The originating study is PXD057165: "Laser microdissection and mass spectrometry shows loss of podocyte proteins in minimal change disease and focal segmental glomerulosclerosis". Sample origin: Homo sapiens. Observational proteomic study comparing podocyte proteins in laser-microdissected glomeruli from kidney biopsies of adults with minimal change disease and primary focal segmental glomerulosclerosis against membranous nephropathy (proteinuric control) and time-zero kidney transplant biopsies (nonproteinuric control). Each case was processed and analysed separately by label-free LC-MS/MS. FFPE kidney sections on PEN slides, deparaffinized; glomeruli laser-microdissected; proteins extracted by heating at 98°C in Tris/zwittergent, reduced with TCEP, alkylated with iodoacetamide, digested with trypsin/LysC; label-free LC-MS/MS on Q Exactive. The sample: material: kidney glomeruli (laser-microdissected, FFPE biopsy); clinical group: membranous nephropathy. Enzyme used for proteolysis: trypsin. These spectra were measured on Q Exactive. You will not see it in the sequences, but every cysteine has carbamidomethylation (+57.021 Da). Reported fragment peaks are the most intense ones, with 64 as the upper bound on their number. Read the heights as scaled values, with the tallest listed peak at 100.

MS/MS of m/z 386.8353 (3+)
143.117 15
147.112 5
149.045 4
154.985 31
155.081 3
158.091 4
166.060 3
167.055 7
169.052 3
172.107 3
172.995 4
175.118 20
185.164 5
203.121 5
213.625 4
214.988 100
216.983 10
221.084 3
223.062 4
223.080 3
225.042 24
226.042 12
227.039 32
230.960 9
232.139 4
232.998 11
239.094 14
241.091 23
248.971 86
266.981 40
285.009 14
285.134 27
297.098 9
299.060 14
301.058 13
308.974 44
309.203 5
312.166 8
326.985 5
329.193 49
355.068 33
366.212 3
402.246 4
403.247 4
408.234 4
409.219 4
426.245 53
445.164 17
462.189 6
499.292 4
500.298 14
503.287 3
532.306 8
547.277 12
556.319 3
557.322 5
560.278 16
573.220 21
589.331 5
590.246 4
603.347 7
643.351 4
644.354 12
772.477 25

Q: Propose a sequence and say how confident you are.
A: FHCQCPPGR (99%)

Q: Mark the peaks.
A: [(175.118, "y1"), (232.139, "y2"), (329.193, "y3"), (426.245, "y4"), (213.625, "y4 2+"), (285.134, "b2"), (445.164, "b3"), (573.220, "b4"), (158.091, "y1-NH3"), (312.166, "y3-NH3"), (408.234, "y4-H2O"), (409.219, "y4-NH3")]

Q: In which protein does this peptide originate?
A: Agrin (AGRN, O00468), residues 1572 to 1580.

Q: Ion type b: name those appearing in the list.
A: b2, b3 and b4.

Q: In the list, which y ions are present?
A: y1, y2, y3 and y4.